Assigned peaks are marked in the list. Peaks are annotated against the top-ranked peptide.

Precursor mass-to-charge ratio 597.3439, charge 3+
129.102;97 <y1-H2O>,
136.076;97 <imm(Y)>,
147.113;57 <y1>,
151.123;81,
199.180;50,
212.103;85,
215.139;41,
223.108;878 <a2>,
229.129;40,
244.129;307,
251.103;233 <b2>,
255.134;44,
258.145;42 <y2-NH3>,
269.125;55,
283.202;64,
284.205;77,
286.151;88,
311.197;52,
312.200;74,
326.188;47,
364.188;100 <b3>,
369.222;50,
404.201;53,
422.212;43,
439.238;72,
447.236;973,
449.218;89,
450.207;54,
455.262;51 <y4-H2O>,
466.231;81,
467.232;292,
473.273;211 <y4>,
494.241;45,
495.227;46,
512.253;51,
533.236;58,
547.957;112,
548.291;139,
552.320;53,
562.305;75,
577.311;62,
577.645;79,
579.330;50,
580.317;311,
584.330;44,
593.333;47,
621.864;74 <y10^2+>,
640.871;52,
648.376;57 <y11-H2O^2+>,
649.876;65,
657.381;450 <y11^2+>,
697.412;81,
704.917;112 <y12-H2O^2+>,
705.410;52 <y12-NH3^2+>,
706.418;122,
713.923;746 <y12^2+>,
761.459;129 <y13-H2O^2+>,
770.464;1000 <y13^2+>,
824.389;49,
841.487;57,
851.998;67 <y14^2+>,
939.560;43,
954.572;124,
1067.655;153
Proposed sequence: SYLIAIRDEKKPTQK
Match confidence: 99%
Modifications: none; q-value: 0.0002; Precursor neutral mass: 1789.010 Da; Order not fixed by the main ion series: I6-K11, P12-Q14

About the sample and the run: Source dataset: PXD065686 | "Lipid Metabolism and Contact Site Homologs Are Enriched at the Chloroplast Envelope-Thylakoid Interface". The sample comes from Lathyrus oleraceus. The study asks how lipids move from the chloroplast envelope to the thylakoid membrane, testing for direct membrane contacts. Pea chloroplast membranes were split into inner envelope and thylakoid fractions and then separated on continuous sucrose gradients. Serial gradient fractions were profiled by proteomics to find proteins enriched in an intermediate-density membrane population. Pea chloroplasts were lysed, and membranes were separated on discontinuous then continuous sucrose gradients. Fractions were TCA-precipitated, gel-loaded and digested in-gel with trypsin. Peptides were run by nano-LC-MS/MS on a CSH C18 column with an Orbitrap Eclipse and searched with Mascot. Recorded for this sample: material: chloroplast membrane fraction; extract: sucrose gradient membrane fraction, in-gel tryptic digest. Enzyme used for proteolysis: trypsin. The measurements were made on Orbitrap Eclipse.